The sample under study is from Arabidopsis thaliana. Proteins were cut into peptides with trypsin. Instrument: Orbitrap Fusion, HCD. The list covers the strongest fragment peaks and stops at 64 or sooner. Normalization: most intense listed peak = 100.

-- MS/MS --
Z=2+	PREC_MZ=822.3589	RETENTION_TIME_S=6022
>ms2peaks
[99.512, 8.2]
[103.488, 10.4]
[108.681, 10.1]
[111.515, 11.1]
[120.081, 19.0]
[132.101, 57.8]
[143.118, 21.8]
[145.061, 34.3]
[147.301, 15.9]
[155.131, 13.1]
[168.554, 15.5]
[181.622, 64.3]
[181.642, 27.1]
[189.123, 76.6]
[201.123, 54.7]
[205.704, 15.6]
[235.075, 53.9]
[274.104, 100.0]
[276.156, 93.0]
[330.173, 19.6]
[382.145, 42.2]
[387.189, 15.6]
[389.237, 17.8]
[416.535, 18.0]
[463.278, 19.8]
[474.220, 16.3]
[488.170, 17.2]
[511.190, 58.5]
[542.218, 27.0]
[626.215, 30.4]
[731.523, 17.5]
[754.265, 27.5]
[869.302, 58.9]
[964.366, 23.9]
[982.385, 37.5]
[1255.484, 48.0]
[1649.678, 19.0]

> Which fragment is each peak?
y1 (132.101), y2 (189.123), y3 (276.156), y4 (389.237), b2 (235.075), b3 (382.145), b4 (511.190), b5 (626.215), b6 (754.265), b7 (869.302), b8 (982.385), b11 (1255.484), b8-H2O (964.366), SG internal (145.061), IS internal (201.123), TGD internal (274.104), DLTG internal (387.189), imm(F) (120.081)

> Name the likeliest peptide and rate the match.
M(+15.99)SFEDQDLTGDISGL 0.99

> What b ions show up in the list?
b2, b3, b4, b5, b6, b7, b8 and b11.

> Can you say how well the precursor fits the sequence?
Calculation gives m/z 822.3589, hence an error of 0.0 ppm.

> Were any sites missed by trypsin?
No site was missed.

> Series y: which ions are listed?
y1, y2, y3 and y4.